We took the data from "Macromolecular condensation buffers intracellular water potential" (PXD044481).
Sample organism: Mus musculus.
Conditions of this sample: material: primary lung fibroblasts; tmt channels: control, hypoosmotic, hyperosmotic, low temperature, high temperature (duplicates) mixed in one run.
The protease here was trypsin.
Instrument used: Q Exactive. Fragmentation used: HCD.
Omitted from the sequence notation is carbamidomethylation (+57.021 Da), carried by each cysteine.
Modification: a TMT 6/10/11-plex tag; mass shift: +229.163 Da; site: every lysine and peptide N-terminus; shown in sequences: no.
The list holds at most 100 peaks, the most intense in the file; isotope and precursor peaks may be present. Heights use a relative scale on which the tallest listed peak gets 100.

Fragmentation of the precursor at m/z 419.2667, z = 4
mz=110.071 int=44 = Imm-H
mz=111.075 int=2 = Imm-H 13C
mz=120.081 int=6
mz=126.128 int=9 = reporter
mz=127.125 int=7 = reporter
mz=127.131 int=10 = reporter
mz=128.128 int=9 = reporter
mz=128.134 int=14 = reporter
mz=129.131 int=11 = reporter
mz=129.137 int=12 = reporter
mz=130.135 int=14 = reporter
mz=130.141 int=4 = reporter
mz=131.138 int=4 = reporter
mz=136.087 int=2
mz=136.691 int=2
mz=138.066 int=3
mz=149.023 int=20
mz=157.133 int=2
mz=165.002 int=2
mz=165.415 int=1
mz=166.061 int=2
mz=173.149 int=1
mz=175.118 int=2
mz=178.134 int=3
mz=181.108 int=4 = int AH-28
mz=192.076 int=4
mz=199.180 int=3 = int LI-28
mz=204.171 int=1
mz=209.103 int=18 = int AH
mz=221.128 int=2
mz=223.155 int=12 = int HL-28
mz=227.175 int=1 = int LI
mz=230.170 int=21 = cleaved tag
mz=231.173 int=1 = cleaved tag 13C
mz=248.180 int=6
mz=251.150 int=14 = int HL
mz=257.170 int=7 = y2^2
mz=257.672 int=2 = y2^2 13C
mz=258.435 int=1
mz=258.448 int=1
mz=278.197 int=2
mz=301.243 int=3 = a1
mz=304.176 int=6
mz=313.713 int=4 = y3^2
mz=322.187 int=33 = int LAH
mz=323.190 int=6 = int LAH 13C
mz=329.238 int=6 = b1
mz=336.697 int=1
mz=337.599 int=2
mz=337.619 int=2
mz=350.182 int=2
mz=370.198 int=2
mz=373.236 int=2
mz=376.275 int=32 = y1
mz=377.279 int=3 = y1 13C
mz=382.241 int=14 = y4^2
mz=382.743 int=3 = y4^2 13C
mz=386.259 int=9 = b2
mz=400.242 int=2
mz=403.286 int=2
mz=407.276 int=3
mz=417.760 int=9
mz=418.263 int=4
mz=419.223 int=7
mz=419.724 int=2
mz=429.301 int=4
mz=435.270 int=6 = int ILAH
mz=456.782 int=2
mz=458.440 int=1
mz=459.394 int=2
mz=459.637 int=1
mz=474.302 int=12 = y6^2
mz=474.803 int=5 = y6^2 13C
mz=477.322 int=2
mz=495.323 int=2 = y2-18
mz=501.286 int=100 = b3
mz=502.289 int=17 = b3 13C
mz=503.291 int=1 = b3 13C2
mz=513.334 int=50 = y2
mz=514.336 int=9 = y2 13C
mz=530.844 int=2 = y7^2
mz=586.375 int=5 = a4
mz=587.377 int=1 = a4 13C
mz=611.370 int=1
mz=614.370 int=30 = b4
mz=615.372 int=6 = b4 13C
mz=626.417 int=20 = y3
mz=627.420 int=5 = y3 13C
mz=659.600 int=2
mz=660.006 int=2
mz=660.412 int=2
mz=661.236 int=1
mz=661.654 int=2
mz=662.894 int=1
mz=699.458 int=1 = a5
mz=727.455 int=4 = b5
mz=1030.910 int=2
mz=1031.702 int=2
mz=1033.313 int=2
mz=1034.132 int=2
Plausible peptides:
#1 VGDLILAHLHK 0.99
Modifications: only the fixed ones | Calculated mass: 1673.0394 Da | Backbone bonds with an ion: 9 of 10 | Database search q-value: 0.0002 | Species: Mus musculus